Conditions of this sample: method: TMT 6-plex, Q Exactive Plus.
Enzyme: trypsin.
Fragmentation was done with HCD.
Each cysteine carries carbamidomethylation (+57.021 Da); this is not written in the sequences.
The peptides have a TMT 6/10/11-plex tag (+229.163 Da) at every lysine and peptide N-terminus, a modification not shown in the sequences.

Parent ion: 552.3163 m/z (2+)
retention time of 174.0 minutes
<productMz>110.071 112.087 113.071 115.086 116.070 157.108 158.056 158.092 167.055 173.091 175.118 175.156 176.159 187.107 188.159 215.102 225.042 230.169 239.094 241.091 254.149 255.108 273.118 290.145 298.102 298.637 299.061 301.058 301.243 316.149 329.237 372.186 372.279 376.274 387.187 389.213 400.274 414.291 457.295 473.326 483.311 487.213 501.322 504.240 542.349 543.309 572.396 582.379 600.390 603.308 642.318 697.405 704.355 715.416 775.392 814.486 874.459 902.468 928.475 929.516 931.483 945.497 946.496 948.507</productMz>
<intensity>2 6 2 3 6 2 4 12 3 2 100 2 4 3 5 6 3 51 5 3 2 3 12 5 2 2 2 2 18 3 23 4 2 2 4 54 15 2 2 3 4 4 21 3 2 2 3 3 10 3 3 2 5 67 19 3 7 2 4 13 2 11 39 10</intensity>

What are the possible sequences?
1. VATVDVDR	99%

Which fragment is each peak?
* 175.118 = y1
* 715.416 = b5
* 389.213 = y3
* 230.169 = whole tag
* 329.237 = b1
* 501.322 = b3
* 775.392 = y7
* 301.243 = a1
* 400.274 = b2
* 929.516 = b7
* 273.118 = y2-NH3
* 158.092 = y1-NH3
* 600.390 = b4
* 112.087 = immonium R-NH3
* 215.102 = internal VD
* 290.145 = y2
* 704.355 = y6
* 387.187 = internal ATVD
* 483.311 = b3-H2O
* 487.213 = y4-NH3
* 372.186 = y3-NH3
* 814.486 = b6
* 572.396 = a4
* 316.149 = internal TVD
* 187.107 = internal VD-CO
* 582.379 = b4-H2O
* 473.326 = a3
* 504.240 = y4
* 603.308 = y5
* 543.309 = p-H2O++
* 173.091 = internal AT
* 372.279 = a2
* 157.108 = y1-H2O
* 697.405 = b5-H2O

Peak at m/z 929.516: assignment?
m/z 929.516, ion b7, the first 7 residues (VATVDVD), charge 1+.

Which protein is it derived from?
Adrenodoxin reductase (EZY10, A2PZC1), residues 182 to 189 (not unique: other genes encoding it, 1).

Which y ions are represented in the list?
y1, y2, y3, y4, y5, y6 and y7.

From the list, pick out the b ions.
b1, b2, b3, b4, b5, b6 and b7.